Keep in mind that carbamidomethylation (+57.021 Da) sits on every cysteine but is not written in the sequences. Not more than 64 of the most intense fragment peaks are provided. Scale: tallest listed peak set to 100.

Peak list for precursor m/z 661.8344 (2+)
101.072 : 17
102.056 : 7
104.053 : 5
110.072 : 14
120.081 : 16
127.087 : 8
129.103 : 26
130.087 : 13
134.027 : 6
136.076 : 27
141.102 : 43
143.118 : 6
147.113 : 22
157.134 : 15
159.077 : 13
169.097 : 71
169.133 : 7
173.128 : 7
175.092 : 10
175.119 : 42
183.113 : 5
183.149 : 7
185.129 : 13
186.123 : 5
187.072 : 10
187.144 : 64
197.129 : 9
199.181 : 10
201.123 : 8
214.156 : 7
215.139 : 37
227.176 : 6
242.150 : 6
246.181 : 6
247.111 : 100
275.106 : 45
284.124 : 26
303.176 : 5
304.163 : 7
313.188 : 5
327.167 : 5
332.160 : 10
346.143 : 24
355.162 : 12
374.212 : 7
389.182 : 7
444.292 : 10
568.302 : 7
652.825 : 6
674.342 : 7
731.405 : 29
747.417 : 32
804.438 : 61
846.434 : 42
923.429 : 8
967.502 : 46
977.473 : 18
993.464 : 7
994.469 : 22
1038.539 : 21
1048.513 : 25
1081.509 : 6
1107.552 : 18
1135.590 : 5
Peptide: QLADEYDTVLR (0.90)
Modifications: none
Precursor mass error: +2.2 ppm
Intensity explained: 11%
Bond coverage: 3 of 10
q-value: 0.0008
Precursor neutral mass: 1321.654 Da
Residues the ladder does not order: Q1-L2, D4-L10
Peak identities: 175.119 [y1] | 136.076 [immonium Y] | 101.072 [a1] | 993.464 [y8-NH3] | 214.156 [a2] | 102.056 [immonium E] | 652.825 [precursor-H2O^2] | 1081.509 [y9] | 242.150 [b2] | 313.188 [b3]

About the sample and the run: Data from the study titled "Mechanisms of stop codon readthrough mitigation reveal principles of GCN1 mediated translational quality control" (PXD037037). The study's record names Caenorhabditis elegans and Homo sapiens. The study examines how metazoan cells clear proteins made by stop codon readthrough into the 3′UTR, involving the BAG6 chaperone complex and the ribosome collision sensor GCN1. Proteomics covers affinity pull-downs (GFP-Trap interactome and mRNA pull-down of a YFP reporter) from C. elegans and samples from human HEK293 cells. Proteins were digested with trypsin. The fragmentation method was HCD, and the measurements were made on Q Exactive HF.